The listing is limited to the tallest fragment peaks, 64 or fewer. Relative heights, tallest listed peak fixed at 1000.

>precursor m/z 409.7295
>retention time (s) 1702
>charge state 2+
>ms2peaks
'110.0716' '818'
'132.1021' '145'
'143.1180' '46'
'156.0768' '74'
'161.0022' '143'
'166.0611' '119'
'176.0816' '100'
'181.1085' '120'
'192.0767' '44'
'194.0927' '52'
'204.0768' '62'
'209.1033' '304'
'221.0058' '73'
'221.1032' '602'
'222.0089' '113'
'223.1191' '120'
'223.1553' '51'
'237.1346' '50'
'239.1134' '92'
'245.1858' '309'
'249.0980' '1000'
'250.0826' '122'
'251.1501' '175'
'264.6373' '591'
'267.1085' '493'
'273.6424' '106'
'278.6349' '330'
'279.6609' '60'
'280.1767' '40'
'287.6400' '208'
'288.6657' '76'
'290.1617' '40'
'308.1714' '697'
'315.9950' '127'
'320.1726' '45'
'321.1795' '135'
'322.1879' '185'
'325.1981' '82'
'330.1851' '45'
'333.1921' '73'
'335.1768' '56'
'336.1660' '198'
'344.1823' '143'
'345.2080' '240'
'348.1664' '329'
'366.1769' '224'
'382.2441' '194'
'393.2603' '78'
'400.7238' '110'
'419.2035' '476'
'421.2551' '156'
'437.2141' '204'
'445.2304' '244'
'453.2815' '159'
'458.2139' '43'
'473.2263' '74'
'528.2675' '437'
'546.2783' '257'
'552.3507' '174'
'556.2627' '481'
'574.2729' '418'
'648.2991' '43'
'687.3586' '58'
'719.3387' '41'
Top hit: EHVAHLL
Conf.: 0.99
Other possibilities: n/a
Modifications: none; Chemical formula: C37H59N11O10; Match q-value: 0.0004; Protein match: Alpha-1-acid glycoprotein 2 (ORM2, P19652); Residues: 114-120; Organism: Homo sapiens
Ions assigned:
110.0716: imm(H)
132.1021: y1+
181.1085: internal AH-CO
209.1033: internal AH
223.1553: internal HL-CO
237.1346: internal HV
239.1134: a2+
245.1858: y2+
249.0980: b2-H2O+
251.1501: internal HL
267.1085: b2+
278.6349: b5-H2O++
287.6400: b5++
308.1714: internal HVA
322.1879: internal AHL
335.1768: b6-H2O++
344.1823: b6++
345.2080: y6++
348.1664: b3-H2O+
366.1769: b3+
382.2441: y3+
400.7238: precursor-H2O++
419.2035: b4-H2O+
421.2551: internal VAHL
437.2141: b4+
445.2304: internal HVAH
453.2815: y4+
546.2783: a5+
552.3507: y5+
556.2627: b5-H2O+
574.2729: b5+
687.3586: b6+

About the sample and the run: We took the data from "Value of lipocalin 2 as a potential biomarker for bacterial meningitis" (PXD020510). The sample material stems from Homo sapiens. Sample conditions: material: cerebrospinal fluid. Enzyme: trypsin. Which instrument? Q Exactive HF.